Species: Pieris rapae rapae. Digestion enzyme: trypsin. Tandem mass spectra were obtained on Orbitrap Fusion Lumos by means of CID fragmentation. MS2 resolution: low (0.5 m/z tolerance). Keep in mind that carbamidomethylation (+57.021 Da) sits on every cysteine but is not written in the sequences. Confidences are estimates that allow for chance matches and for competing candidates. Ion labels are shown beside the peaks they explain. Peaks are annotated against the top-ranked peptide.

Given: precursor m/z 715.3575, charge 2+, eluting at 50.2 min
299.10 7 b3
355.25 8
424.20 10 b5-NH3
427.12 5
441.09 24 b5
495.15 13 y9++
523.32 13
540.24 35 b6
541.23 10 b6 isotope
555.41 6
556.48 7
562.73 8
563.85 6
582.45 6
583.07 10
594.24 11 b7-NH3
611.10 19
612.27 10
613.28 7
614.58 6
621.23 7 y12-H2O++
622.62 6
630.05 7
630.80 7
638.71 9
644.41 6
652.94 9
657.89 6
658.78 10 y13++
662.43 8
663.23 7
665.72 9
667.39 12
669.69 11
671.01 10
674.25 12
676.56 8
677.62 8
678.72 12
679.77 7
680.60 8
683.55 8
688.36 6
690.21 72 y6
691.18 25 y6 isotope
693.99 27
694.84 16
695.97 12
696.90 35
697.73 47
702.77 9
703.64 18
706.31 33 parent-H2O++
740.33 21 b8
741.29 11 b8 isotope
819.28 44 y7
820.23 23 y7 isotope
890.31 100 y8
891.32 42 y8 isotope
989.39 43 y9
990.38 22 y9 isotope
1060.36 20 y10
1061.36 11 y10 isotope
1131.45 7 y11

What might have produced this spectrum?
{"IGQAAVAEPSAMER": 0.99}

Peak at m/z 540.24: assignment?
Ion: b6. m/z: 540.24. Corresponds to the first 6 residues (IGQAAV), charge 1+.